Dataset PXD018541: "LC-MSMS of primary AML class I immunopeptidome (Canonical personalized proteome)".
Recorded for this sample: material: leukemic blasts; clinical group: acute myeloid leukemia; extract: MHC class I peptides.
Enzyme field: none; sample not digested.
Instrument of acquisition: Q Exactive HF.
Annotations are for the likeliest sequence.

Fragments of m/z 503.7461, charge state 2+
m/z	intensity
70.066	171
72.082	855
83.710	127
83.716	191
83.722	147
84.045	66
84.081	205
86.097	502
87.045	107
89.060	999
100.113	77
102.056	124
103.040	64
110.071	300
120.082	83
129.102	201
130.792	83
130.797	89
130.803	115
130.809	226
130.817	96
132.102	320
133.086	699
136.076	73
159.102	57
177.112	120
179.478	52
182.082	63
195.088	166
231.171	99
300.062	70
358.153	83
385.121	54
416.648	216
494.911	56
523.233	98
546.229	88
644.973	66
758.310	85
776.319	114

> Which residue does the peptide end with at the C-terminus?
It is leucine or isoleucine (L/I).

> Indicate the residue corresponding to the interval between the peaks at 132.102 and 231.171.
The gap is 99.069, which matches valine (V), residue mass 99.068.

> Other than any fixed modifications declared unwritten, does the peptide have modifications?
None.

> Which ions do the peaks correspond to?
132.102 → y1
231.171 → y2
195.088 → b2
358.153 → b3
546.229 → b5
776.319 → b7
758.310 → b7-H2O
72.082 → immonium V
84.045 → immonium E-H2O
86.097 → immonium L/I
102.056 → immonium E
110.071 → immonium H
136.076 → immonium Y

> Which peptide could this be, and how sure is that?
1. GHYSTTEVL [very strong, 99%]

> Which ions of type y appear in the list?
y1 and y2.

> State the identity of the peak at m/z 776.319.
The peak at m/z 776.319 belongs to b7, i.e. the first 7 residues (GHYSTTE), charge 1+.

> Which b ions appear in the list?
b2, b3, b5 and b7.

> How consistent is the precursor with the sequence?
The m/z calculates to 503.7456, so the error is +0.9 ppm.